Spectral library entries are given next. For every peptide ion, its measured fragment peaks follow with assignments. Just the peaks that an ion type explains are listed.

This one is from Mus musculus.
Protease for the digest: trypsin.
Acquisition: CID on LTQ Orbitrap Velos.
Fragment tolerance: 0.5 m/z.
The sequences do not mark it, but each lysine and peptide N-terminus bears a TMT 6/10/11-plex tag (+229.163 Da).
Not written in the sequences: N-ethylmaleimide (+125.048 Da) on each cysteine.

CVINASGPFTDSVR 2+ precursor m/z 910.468
[
1. [361.16, 721] y3
2. [430.23, 313] a1
3. [458.19, 614] b1
4. [557.24, 999] b2
5. [670.36, 596] b3
6. [784.49, 638] b4
7. [855.38, 768] b5
8. [878.59, 804] y8
9. [942.58, 429] b6
10. [965.43, 501] y9
11. [1150.47, 749] y11
12. [1243.69, 418] b9
13. [1263.57, 421] y12
]
How sure: 0.99

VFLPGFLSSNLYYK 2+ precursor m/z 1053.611
[
1. [376.31, 87] y1
2. [476.39, 316] b2
3. [539.42, 86] y2
4. [561.38, 86] a3
5. [589.35, 610] b3
6. [890.53, 131] b6
7. [929.35, 185] y5
8. [1044.79, 111] precursor-H2O²⁺
9. [1103.48, 284] y7
10. [1198.62, 110] y8-H2O
11. [1216.57, 109] y8
12. [1420.79, 91] y10
13. [1517.76, 999] y11
14. [1518.79, 446] y11 M+1
15. [1567.84, 93] b12
16. [1630.87, 96] y12
17. [1777.97, 110] y13
]
How sure: 0.99

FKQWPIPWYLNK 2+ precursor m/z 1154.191
[
1. [490.35, 54] y2
2. [603.41, 160] y3
3. [734.56, 173] b2
4. [766.49, 177] y4
5. [862.52, 251] b3
6. [863.67, 69] b3 M+1
7. [966.27, 129] y11²⁺
8. [1020.56, 186] a4
9. [1032.59, 50] y6-NH3
10. [1048.60, 639] b4
11. [1049.50, 999] y6
12. [1050.57, 253] y6 M+1
13. [1230.71, 216] a6
14. [1258.70, 739] b6
15. [1259.65, 846] y8
16. [1260.53, 279] y8 M+1
17. [1445.83, 139] y9
18. [1446.71, 57] y9 M+1
19. [1513.92, 62] a8
20. [1541.79, 155] b8
21. [1542.97, 61] b8 M+1
22. [1817.97, 135] b10
]
How sure: 0.99

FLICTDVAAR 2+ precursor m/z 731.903
[
1. [349.29, 64] a1
2. [377.25, 185] b1
3. [416.26, 597] y4
4. [417.23, 46] y4 M+1
5. [462.33, 38] a2
6. [490.30, 174] b2
7. [575.32, 32] a3
8. [603.40, 177] b3
9. [722.92, 133] precursor-H2O²⁺
10. [831.43, 79] b4
11. [843.35, 37] y7-NH3
12. [860.41, 195] y7
13. [861.45, 33] y7 M+1
14. [932.52, 41] b5
15. [973.40, 241] y8
16. [974.57, 55] y8 M+1
17. [1047.45, 999] b6
18. [1048.43, 162] b6 M+1
19. [1086.49, 304] y9
20. [1087.51, 57] y9 M+1
21. [1146.64, 97] b7
22. [1217.54, 108] b8
23. [1288.55, 129] b9
]
How sure: 0.99